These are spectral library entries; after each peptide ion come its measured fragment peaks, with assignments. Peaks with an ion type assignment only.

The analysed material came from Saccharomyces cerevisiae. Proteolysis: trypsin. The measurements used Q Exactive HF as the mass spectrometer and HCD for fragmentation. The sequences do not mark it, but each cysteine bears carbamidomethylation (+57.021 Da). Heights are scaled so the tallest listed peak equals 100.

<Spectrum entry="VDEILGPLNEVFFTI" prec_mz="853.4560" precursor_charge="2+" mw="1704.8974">
<mz>120.081 132.102 215.103 215.139 221.127 233.150 243.133 244.092 245.077 249.124 343.161 344.145 358.162 429.233 454.229 457.229 471.246 553.298 570.316 706.375 1080.559</mz>
<rel>100 11 27 16 10 56 9 8 17 19 9 60 29 11 18 32 12 12 12 9 19</rel>
<ann>"imm F" "y1" "b2" "y2-18" "int. FT-28" "y2" "int. EI" "int. NE" "int. DE" "int. FT" "int. NEV" "b3" "int. DEI" "a4" "int. PLNE" "b4" "int. DEIL" "int. PLNEV" "b5" "b7-18" "b10"</ann>
</Spectrum>
Assignment confidence: 0.99

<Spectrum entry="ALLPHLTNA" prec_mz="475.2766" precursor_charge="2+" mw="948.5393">
<mz>110.072 157.134 185.129 187.071 204.098 207.124 223.156 235.119 251.150 348.203 449.254 461.288 537.277 538.260 555.289 563.292 634.332 635.315 652.342 748.400 765.424 861.485</mz>
<rel>11 100 60 5 7 5 7 56 21 21 7 9 5 4 15 6 5 11 29 4 12 3</rel>
<ann>"imm H" "a2" "b2" "y2-17" "y2" "int. PH-28" "int. HL-28" "int. PH" "int. HL" "int. LPH" "int. PHLT" "int. LLPH" "y5-18" "y5-17" "y5" "int. PHLTN" "y6-18" "y6-17" "y6" "y7-17" "y7" "y8-17"</ann>
</Spectrum>
Assignment confidence: 0.99

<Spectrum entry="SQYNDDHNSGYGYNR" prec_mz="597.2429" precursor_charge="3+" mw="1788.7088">
<mz>101.071 110.072 136.076 175.119 216.098 509.246 534.236 729.333 787.815 816.362 930.407</mz>
<rel>14 100 28 13 45 16 13 13 17 20 20</rel>
<ann>"imm Q" "imm H" "imm Y" "y1" "b2" "y4" "y9^2" "y6" "y13^2" "y7" "y8"</ann>
</Spectrum>
Assignment confidence: 0.99